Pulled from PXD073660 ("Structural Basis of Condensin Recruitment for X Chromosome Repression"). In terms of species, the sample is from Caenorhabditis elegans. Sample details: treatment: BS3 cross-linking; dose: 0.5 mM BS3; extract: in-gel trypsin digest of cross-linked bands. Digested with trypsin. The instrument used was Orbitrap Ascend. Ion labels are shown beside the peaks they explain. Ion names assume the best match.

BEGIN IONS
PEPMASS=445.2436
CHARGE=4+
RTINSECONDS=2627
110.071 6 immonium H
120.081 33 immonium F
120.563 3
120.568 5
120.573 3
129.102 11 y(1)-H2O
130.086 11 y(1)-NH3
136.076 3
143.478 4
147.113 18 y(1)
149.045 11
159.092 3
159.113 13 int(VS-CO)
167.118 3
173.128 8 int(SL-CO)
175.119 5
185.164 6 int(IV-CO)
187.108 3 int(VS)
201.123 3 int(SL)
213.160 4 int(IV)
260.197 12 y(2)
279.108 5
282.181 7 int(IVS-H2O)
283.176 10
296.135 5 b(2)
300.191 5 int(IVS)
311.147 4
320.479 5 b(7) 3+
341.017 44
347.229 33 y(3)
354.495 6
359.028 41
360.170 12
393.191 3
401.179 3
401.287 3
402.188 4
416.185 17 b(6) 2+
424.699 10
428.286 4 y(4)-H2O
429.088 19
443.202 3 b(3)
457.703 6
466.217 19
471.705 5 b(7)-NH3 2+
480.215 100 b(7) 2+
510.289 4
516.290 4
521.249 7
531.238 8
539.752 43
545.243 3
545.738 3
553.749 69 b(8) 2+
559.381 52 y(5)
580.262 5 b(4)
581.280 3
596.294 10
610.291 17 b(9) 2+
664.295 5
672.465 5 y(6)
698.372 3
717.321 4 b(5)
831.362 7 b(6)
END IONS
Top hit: [Carbamidomethyl]-THFHHNQFIIVSLK, 35%; TH[Carbamidomethyl]FHHNQFIIVSLK, 35%
The doubt is over which residue is modified.